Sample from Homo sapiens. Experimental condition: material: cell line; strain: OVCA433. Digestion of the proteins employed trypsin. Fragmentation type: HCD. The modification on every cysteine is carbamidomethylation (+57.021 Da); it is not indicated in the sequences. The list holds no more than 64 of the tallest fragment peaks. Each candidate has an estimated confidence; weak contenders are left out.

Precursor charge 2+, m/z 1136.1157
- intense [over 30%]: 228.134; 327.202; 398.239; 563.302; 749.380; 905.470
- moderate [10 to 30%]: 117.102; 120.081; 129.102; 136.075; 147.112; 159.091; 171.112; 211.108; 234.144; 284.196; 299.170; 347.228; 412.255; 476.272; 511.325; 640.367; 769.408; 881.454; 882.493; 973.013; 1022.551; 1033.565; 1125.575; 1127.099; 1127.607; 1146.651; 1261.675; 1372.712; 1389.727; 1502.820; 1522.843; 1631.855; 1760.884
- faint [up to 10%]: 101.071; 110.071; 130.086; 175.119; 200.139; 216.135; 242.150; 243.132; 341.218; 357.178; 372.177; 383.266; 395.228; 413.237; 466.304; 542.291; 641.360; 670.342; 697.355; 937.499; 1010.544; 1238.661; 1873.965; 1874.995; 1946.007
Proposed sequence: VQVALEELQDLKGVWSELSK
Confidence in the match: 0.99
Calculated monoisotopic mass: 2270.2158 Da; Mass error: +0.5 ppm; Explained intensity: 84%; Backbone bonds with an ion: 17 of 19; Protein match: Cytoplasmic dynein 1 heavy chain 1 (DYNC1H1, Q14204); Position in protein: 1319-1338; Measured neutral mass: 2270.217 Da; Order taken from the database: V1-Q2, G13-V14
Assignments: 147.112 is y1, 234.144 is y2, 347.228 is y3, 476.272 is y4, 563.302 is y5, 749.380 is y6, 905.470 is y8, 1033.565 is y9, 1146.651 is y10, 1261.675 is y11, 1389.727 is y12, 1502.820 is y13, 1631.855 is y14, 937.499 is y16^2+, 973.013 is y17^2+, 1022.551 is y18^2+, 228.134 is b2, 327.202 is b3, 398.239 is b4, 511.325 is b5, 640.367 is b6, 769.408 is b7, 882.493 is b8, 1010.544 is b9, 1125.575 is b10, 1238.661 is b11, 1522.843 is b14, 129.102 is y1-H2O, 130.086 is y1-NH3, 216.135 is y2-H2O, 1372.712 is y12-NH3, 211.108 is b2-NH3, 200.139 is a2, 1127.099 is precursor-H2O^2+, 1127.607 is precursor-NH3^2+, 171.112 is internal-VA, 242.150 is internal-LQ, 243.132 is internal-LE, 284.196 is internal-VAL, 299.170 is internal-QVA, 357.178 is internal-LQD, 372.177 is internal-LEE, 412.255 is internal-QVAL, 413.237 is internal-VALE, 101.071 is immonium Q, 159.091 is immonium W